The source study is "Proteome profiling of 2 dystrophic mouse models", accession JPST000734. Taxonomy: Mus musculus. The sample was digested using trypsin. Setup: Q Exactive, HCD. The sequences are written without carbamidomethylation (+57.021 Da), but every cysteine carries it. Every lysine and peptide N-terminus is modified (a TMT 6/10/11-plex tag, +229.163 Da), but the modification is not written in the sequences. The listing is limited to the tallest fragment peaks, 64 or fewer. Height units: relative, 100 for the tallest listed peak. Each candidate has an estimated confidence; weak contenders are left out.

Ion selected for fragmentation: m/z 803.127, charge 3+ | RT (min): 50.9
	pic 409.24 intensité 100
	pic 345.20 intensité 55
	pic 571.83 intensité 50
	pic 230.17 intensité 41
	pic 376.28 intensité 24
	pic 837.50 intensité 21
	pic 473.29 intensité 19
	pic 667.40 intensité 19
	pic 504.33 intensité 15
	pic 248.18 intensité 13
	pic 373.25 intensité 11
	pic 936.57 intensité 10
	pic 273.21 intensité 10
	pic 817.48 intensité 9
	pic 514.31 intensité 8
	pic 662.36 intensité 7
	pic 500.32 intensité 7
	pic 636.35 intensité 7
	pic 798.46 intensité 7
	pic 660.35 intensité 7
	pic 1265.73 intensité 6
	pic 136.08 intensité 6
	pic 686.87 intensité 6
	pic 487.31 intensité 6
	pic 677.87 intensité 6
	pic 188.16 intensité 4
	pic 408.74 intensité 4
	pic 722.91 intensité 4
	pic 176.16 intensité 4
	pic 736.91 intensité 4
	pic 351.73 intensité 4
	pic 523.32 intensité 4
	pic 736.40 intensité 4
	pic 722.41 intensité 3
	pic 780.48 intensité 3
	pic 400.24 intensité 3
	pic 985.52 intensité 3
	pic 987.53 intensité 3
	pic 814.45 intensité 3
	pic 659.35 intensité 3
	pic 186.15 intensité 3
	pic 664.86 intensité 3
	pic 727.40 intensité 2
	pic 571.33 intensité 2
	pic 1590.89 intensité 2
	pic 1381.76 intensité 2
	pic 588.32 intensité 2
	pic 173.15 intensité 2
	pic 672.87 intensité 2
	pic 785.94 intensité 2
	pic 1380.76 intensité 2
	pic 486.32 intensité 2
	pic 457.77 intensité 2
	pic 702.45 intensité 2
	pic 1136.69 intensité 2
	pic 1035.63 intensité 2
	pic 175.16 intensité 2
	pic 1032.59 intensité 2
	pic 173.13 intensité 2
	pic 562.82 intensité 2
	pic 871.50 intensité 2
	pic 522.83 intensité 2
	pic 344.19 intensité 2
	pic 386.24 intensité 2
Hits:
1) NKDP(ox)LNDTVVGLYQK (very low)
Observed mass: 2406.359 Da
Marked peaks:
- 230.17: tag ion
- 376.28: y1+
- 837.50: y5+
- 667.40: y3+
- 504.33: y2+
- 936.57: y6+
- 636.35: b7++
- 136.08: Imm-Y
- 686.87: b8++
- 487.31: y2-NH3+
- 677.87: b8-H2O++
- 736.91: b9++ 13C
- 736.40: b9++
- 780.48: y4+
- 400.24: b3-NH3++
- 814.45: b11++
- 727.40: b9-H2O++
- 785.94: b10++
- 486.32: y2-H2O+
- 1136.69: y8+
- 1035.63: y7+
- 1032.59: y14++